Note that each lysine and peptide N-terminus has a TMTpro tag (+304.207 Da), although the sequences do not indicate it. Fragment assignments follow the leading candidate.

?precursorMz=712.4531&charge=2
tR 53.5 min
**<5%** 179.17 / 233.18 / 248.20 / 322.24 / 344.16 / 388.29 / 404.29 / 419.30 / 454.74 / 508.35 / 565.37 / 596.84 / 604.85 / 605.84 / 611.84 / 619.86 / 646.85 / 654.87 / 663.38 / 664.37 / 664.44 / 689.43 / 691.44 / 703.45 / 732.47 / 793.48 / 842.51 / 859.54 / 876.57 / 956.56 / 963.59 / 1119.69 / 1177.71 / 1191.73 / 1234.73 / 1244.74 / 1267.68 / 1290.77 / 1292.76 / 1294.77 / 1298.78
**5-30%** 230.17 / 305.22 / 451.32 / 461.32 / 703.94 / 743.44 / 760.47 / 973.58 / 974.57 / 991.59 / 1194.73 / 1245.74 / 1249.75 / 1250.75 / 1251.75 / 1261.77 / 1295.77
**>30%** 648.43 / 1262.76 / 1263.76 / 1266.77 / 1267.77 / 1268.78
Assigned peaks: 305.22: tag ion | 451.32: y1 | 461.32: b1 | 565.37: y2 | 664.44: y3 | 703.45: prec-H2O(2+) | 703.94: prec-NH3(2+) | 732.47: a4 | 743.44: b4-NH3 | 760.47: b4 | 793.48: y4 | 842.51: b5-NH3 | 859.54: b5 | 956.56: b6-NH3 | 963.59: y6 | 973.58: b6
Suggested sequence: RGLEVNK
Probability correct: 0.90
PTMs: only the fixed ones
Formula: C50[13C]14H112N14[15N]4O17
Calculated monoisotopic mass: 1422.8804 Da
Cleavages seen: 5 of 6
From protein: Coronin-1A (Coro1a, O89053)
Residues: 325-331
Taxon: Mus musculus
Precursor neutral mass: 1422.892 Da
Residues whose order the peaks leave open: G2-L3

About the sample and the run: This one is from Mus musculus. Experimental condition: run type: fraction series; material: hippocampus; fraction: 1. enzyme=trypsin. Mass spectrometer Orbitrap Exploris 480, fragmentation HCD.